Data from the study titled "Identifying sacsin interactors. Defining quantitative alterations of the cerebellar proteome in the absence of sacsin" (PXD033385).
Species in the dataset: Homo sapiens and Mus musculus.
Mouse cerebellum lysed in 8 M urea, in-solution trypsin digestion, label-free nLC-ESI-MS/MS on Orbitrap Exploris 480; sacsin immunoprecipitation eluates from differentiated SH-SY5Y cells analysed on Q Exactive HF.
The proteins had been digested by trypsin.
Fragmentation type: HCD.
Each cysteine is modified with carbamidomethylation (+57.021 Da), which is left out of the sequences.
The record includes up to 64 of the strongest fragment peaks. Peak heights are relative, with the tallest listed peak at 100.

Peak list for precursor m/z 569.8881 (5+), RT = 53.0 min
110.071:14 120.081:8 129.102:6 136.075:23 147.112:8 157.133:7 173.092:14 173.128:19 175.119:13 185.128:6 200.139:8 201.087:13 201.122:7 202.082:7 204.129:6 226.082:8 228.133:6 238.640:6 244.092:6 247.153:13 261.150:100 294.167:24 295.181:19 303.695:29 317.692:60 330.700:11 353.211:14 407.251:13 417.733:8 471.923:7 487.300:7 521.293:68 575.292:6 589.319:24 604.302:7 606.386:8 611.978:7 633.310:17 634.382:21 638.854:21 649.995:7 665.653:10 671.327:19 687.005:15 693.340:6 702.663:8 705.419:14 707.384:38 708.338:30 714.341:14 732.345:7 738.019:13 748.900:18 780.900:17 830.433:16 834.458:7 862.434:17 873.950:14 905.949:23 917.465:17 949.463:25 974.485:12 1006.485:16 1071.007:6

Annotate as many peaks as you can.
110.071 = immonium H | 136.075 = immonium Y | 157.133 = int(LA-CO) | 173.092 = int(AE-CO) | 175.119 = y1+ | 185.128 = int(LA) | 200.139 = int(LN-CO) | 201.087 = int(AE) | 202.082 = int(NS) | 204.129 = b3++ | 226.082 = int(EN-H2O) | 228.133 = int(LN) | 244.092 = int(EN) | 261.150 = b4++ | 294.167 = b2+ | 317.692 = b5++ | 353.211 = b6++ | 407.251 = b3+ | 417.733 = b7++ | 471.923 = y11+++ | 487.300 = y4+ | 521.293 = b4+ | 575.292 = y13+++ | 589.319 = y9++ | 604.302 = y14+++ | 606.386 = a5+ | 633.310 = y15+++ | 634.382 = b5+ | 638.854 = y10++ | 671.327 = y16+++ | 705.419 = b6+ | 707.384 = y11++ | 714.341 = y17+++ | 738.019 = y18+++ | 748.900 = y12-CH4SO++ | 780.900 = y12++ | 830.433 = y13-CH4SO++ | 834.458 = b7+ | 862.434 = y13++ | 873.950 = y14-CH4SO++ | 905.949 = y14++ | 917.465 = y15-CH4SO++ | 949.463 = y15++ | 974.485 = y16-CH4SO++ | 1006.485 = y16++ | 1071.007 = y17++

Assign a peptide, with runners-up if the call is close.
RHLNLAENSSYM(+15.99)HVYRELEQAIR 0.99

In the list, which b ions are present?
b2, b3, b4, b5, b6 and b7.

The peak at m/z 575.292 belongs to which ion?
At m/z 575.292 the ion is y13+++, which denotes the last 13 residues (YMHVYRELEQAIR), charge 3+.

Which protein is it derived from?
Protein kinase C and casein kinase substrate in neurons protein 1 (Pacsin1, Q61644, Mus musculus), residues 251 to 273.